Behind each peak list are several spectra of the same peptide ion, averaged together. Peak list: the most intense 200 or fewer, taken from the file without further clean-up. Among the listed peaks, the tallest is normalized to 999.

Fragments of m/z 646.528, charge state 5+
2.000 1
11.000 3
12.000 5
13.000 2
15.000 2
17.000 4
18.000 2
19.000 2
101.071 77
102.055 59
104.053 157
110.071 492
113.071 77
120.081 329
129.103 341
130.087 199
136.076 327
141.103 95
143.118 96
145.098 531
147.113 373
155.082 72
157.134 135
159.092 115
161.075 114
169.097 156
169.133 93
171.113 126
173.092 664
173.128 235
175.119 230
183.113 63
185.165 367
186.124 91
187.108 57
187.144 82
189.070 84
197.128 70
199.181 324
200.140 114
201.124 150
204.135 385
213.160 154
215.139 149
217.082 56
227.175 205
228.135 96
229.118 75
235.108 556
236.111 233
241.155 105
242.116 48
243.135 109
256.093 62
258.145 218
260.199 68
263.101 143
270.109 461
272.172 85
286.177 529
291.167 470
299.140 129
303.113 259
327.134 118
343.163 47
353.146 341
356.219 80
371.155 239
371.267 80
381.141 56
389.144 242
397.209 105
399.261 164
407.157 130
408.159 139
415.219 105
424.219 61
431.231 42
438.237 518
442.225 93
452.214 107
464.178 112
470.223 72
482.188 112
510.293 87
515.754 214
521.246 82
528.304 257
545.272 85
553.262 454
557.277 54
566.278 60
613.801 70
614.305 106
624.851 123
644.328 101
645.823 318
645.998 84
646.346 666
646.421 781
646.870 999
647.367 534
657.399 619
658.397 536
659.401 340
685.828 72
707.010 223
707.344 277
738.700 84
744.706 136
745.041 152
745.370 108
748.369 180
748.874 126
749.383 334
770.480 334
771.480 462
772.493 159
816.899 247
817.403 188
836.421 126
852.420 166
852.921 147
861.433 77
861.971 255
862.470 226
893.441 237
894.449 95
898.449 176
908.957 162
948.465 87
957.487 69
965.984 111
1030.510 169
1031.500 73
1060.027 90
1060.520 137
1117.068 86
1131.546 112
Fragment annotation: 173.092 is b2, 235.108 is int FS, 145.098 is a2, 286.177 is b3, 438.237 is y4, 110.071 is H immonium, 291.167 is y3, 270.109 is int PGD, 553.262 is y5, 204.135 is y2, 147.113 is y1, 185.165 is int VL-28, 129.103 is y1-18, 749.383 is y7, 120.081 is F immonium, 199.181 is int LL-28, 707.344 is y21^3+i, 303.113 is int GMN, 528.304 is b5, 816.899 is y16^2, 371.155 is int PGDT, 893.441 is y9, 173.128 is int TV-28, 707.010 is y21^3, 515.754 is y10^2, 227.175 is int LL, 130.087 is y1-17, 817.403 is y16^2+i, 748.369 is y15^2, 898.449 is b9, 1030.510 is y10, 852.420 is y17^2, 399.261 is b4, 908.957 is y18^2, 104.053 is M immonium, 213.160 is int VL, 745.041 is y22^3+i, 201.124 is int TV, 215.139 is int LT, 852.921 is y17^2+i, 263.101 is int N[+0.9840]F, 1060.520 is y21^2+i, 744.706 is y22^3, 407.157 is int N[+0.9840]FSG, 836.421 is y8, 748.874 is y15^2+i, 171.113 is int LG, 161.075 is int GM-28, 200.140 is int NL-28, 1131.546 is y11, 965.984 is y19^2, 243.135 is int LE, 745.370 is y22^3+2i, 614.305 is y12-17^2, 397.209 is int LEPG, 644.328 is y19^3, 228.135 is int NL, 143.118 is int LG-28, 894.449 is y9+i, 169.133 is int PV-28, 186.124 is y2-18, 1060.027 is y21^2, 510.293 is b5-18, 189.070 is int GM, 187.144 is int LT-28, 371.267 is a4, 356.219 is int LLE, 1031.500 is y20^2, 155.082 is b2-18, 470.223 is int PGDTV, 197.128 is int PV, 183.113 is int TV-18, 566.278 is y11^2, 102.055 is E immonium, 187.108 is y2-17, 217.082 is int DT, 557.277 is y11-18^2, 242.116 is int GSP
Best hit: TALLEPGDTVLGMNLAHGGHLTHGSPVN[+0.9840]FSGK 0.99
PTMs: deamidation on N28
Elemental formula: C141H222N40O45S
Calculated monoisotopic mass: 3227.6033 Da
Explained intensity: 58%
Source protein: Serine hydroxymethyltransferase (glyA, P0A825)
Order taken from the database: T1-A2, P6-T9, G18-L21, P26-V27

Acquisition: Sample organism: Escherichia coli. MS/MS fragmentation: HCD.